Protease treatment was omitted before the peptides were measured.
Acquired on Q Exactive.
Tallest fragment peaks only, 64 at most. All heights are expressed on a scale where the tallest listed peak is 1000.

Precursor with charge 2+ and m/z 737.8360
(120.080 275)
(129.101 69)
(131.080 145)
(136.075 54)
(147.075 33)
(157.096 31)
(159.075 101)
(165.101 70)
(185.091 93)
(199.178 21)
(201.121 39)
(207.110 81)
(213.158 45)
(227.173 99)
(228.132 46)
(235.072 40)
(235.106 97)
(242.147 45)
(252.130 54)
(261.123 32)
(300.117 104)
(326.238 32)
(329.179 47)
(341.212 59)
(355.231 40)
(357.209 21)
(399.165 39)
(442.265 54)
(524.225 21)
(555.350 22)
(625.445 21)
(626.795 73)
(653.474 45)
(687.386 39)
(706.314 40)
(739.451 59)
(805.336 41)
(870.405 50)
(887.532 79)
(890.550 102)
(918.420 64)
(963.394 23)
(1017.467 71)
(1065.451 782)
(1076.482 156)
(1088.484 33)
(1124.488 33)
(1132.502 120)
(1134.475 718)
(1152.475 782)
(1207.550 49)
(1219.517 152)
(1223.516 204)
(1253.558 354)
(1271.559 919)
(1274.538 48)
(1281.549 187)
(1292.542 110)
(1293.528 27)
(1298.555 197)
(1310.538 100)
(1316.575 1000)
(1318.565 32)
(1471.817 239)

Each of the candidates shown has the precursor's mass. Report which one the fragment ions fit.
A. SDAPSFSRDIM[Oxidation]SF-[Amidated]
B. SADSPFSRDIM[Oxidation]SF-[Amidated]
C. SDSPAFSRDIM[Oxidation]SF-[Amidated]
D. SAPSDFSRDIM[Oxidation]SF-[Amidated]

SAPSDFSRDIM[Oxidation]SF-[Amidated], labeled D. Ion matches (b and y): 7 for A, 9 for B, 7 for C and 11 for D.

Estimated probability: 99%
Fragment ions: 120.080 -> imm F, 131.080 -> a2, 159.075 -> b2, 165.101 -> y1, 228.132 -> a3, 252.130 -> y2, 300.117 -> PSD internal, 399.165 -> y3, 870.405 -> y7, 963.394 -> b9, 1017.467 -> y8, 1076.482 -> b10, 1132.502 -> y9, 1219.517 -> y10, 1223.516 -> b11, 1292.542 -> b12-H2O, 1293.528 -> b12-NH3, 1298.555 -> y11-H2O, 1310.538 -> b12, 1316.575 -> y11